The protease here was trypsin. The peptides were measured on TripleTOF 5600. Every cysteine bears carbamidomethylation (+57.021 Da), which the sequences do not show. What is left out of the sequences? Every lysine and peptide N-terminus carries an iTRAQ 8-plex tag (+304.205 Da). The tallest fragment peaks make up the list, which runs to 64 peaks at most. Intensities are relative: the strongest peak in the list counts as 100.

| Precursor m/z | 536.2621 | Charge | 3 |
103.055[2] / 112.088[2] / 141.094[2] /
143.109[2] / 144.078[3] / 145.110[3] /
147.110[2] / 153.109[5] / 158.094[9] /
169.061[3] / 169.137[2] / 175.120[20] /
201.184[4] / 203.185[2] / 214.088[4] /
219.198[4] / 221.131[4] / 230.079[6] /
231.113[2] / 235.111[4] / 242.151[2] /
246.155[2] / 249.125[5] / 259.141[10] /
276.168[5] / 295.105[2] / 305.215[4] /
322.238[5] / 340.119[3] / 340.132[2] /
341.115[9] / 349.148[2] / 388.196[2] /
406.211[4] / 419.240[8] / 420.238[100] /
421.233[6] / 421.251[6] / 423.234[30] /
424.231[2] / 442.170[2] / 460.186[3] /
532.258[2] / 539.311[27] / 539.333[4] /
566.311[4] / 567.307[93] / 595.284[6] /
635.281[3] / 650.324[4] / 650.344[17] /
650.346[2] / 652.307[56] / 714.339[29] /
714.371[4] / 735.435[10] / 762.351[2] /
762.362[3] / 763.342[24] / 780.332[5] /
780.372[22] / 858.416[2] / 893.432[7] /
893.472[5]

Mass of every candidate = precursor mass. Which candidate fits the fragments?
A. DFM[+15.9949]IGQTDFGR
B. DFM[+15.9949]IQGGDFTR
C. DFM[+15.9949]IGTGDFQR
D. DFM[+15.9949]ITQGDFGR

It's B: DFM[+15.9949]IQGGDFTR.

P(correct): 99%
Marked peaks: 112.088 [imm R-NH3], 158.094 [y_1-NH3+], 175.120 [y_1+], 230.079 [int(GGD)], 231.113 [int(FT-H2O)], 242.151 [int(IQ)], 249.125 [int(FT)], 259.141 [y_2-NH3+], 276.168 [y_2+], 305.215 [cleaved tag], 406.211 [y_3-NH3+], 420.238 [b_1+], 423.234 [y_3+], 539.311 [a_2+], 567.307 [b_2+], 595.284 [y_5+], 635.281 [y_6-NH3+], 650.344 [b_3-CH4SO+], 652.307 [y_6+], 714.339 [b_3+], 762.351 [y_7-H2O+], 763.342 [y_7-NH3+], 780.372 [y_7+], 893.432 [y_8+]